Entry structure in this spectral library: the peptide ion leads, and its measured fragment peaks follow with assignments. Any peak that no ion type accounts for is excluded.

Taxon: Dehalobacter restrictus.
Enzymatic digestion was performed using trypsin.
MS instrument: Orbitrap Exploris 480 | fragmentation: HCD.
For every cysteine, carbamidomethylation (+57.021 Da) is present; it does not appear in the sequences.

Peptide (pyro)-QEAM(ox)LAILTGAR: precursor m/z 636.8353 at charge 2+
175.1190	23	y1
213.0872	31	a2
241.0824	19	b2
303.1777	12	y3
312.1192	33	b3
404.2258	28	y4
459.1544	91	b4
517.3092	73	y5
572.2388	28	b5
604.8335	16	precursor-CH4SO^2+
630.3921	83	y6
643.2762	18	b6
701.4297	100	y7
814.5142	57	y8
Confidence: 99%

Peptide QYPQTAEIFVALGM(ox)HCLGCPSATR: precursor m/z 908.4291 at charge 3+
110.0713	18	imm(H)
120.0807	21	imm(F)
136.0756	32	imm(Y)
175.1190	27	y1
264.1348	100	a2
274.1191	34	b2-H2O
292.1297	25	b2
309.1566	18	internal PQT-H2O
327.1664	30	internal PQT
527.2441	31	internal PQTAE
531.2898	33	y5
579.7610	15	y10^2+
640.3260	13	internal PQTAEI
691.3195	13	y6
748.3397	37	y7
773.8488	15	y14^2+
861.4246	24	y8
864.9177	14	y16-CH4SO^2+
896.9169	23	y16^2+
953.4561	13	y17^2+
1021.4517	32	y9
1053.4966	16	y19^2+
1072.0261	21	y20-CH4SO^2+
1104.0242	23	y20^2+
1104.5258	34	y20^2+ isotope
1158.5073	26	y10
1184.5802	18	y22-CH4SO^2+
1216.5786	21	y22^2+
1217.0806	37	y22^2+ isotope
1298.5730	30	y12-CH4SO
1362.5710	23	y12
1411.6559	15	y13-CH4SO
1482.6959	18	y14-CH4SO
1546.6866	12	y14
1547.6956	12	y14 isotope
Confidence: 99%